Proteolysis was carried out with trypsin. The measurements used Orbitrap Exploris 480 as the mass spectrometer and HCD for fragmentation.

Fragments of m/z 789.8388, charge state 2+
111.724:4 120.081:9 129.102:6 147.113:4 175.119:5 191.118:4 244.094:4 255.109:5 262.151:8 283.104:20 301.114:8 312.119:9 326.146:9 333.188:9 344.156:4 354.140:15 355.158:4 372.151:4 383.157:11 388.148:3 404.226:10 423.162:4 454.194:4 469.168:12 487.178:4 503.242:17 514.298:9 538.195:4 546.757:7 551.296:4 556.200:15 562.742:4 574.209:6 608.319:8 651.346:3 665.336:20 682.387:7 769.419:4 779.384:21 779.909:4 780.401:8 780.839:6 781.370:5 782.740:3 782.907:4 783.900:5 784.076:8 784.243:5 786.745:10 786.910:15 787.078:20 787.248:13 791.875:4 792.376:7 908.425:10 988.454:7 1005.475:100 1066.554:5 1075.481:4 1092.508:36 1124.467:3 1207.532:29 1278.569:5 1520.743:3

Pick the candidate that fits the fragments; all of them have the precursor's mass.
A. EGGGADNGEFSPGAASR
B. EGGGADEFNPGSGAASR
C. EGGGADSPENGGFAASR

Answer: C

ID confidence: 90%
Annotated peaks:
immonium F	120.081
y1	175.119
b3	244.094
y2	262.151
b4-H2O	283.104
b4	301.114
y3	333.188
a5	344.156
b5-H2O	354.140
b5	372.151
y4	404.226
b6-H2O	469.168
b6	487.178
y10++	503.242
y11++	546.757
y5	551.296
b7-H2O	556.200
b7	574.209
y6	608.319
y7	665.336
y8	779.384
parent-H2O++	780.839
y9	908.425
y10-NH3	988.454
y10	1005.475
y11-NH3	1075.481
y11	1092.508
y12	1207.532
y13	1278.569